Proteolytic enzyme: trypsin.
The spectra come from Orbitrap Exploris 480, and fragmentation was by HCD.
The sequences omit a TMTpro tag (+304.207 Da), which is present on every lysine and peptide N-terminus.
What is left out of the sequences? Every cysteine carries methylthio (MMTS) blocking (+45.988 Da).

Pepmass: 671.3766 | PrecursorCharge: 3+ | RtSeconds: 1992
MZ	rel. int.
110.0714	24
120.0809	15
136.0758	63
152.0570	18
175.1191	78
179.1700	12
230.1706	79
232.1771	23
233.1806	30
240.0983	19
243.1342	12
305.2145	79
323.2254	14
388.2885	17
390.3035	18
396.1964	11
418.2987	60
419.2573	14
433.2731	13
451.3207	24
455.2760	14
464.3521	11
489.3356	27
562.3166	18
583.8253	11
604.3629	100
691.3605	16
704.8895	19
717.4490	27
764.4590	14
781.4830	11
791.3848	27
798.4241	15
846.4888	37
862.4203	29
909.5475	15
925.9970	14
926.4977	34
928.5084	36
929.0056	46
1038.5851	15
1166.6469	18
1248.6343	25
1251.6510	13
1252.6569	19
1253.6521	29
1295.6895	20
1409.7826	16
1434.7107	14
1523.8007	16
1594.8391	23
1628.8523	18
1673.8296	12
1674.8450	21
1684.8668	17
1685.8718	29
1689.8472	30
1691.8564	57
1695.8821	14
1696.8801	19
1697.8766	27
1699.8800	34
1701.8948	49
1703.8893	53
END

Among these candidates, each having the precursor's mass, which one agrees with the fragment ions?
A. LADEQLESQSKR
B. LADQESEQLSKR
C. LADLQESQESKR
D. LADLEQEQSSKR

Answer: D

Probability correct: 99%
Peak identities:
* 175.12 = y1
* 305.21 = tag ion
* 390.30 = a1
* 418.30 = b1
* 455.28 = y5^2
* 489.34 = b2
* 583.83 = y7^2
* 604.36 = b3
* 704.89 = y9^2
* 717.45 = b4
* 764.46 = y4-NH3
* 781.48 = y4
* 846.49 = b5
* 909.55 = y5
* 1038.59 = y6
* 1166.65 = y7
* 1295.69 = y8
* 1523.80 = y10
* 1594.84 = y11